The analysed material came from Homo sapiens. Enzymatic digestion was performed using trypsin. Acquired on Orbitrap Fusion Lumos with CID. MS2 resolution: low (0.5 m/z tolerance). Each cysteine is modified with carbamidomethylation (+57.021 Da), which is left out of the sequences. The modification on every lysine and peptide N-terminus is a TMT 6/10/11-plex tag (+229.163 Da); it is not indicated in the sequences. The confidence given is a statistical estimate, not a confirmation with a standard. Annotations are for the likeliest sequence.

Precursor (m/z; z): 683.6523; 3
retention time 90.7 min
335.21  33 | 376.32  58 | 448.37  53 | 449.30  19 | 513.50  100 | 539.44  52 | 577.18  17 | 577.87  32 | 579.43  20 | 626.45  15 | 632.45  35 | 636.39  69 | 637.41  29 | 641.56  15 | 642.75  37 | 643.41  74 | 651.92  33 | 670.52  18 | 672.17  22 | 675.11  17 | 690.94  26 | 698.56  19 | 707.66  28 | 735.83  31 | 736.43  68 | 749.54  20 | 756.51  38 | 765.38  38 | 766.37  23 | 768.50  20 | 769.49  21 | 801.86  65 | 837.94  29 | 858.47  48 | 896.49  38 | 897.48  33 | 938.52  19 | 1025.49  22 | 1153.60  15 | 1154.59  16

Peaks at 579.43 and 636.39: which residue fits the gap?
A difference of 56.96 is observed; it matches glycine (G), residue mass 57.02.

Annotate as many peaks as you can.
{"y2": 335.21, "y3": 448.37, "y3 M+1": 449.30, "b8²⁺ or b3": 513.50, "y9²⁺ or b9²⁺": 577.18, "y4": 579.43, "y5": 636.39, "y5 M+1": 637.41, "y10²⁺": 641.56, "b10²⁺": 642.75, "b11-H2O²⁺": 698.56, "b11²⁺": 707.66, "b12²⁺": 735.83, "y6": 765.38, "y6 M+1": 766.37, "b6": 768.50, "b13²⁺": 801.86, "y7 or b7": 896.49, "b8": 1025.49, "y9 or b9": 1153.60}

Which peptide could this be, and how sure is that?
GPEPSAQEQMEGMLCR
Estimated confidence: 99%

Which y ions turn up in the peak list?
y2, y3, y4, y5, y6 and y10.

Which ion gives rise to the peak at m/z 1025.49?
Peak m/z 1025.49 -> b8: the first 8 residues (GPEPSAQE), charge 1+.

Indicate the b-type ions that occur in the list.
b6, b8, b10, b11, b12 and b13.

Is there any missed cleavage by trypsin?
Zero.